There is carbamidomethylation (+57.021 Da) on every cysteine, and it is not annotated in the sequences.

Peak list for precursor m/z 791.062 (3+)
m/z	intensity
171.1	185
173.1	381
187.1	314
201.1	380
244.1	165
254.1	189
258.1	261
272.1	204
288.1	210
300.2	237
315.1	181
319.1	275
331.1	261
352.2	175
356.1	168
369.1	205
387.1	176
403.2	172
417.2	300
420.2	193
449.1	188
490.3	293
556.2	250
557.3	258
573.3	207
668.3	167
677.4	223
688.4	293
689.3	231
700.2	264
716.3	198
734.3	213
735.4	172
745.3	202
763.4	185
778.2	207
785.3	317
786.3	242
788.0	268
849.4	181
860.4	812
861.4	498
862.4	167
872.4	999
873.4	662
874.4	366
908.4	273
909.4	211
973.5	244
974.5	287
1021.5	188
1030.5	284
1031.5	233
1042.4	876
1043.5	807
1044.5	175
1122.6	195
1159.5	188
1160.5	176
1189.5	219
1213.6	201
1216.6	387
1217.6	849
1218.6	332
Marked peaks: y4 (556.2) | y6 (785.3) | y7 (872.4) | y9 (1042.4) | b3 (417.2) | b5 (573.3) | b6 (688.4) | b7 (745.3) | b8 (860.4) | b9 (973.5) | b10 (1030.5) | b11 (1159.5) | b12 (1216.6) | b18^2 (908.4) | b8 13C (861.4) | y7 13C (873.4) | b10 13C (1031.5)
Possible identities:
* RFLGVDGDLGEGLGLSNDFAYR [near certain]
Modified residues: none
Theoretical neutral mass: 2370.1604 Da
Share of listed intensity explained: 37%
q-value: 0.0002
From protein: Extracellular solute-binding protein, family 3 (Tery_1998, Q113S7)
Residues: 278-299
Order taken from the database: R1-L3, G4-V5, G14-L15, N17-D18, F19-R22

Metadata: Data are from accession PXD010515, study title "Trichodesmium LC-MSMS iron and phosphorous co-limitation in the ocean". The sample was sourced from Trichodesmium erythraeum IMS101. Sample details: strain: IMS101. Proteins were cut into peptides with trypsin. Data were collected on Orbitrap Fusion. Expect fragment mass errors of up to 0.5 m/z.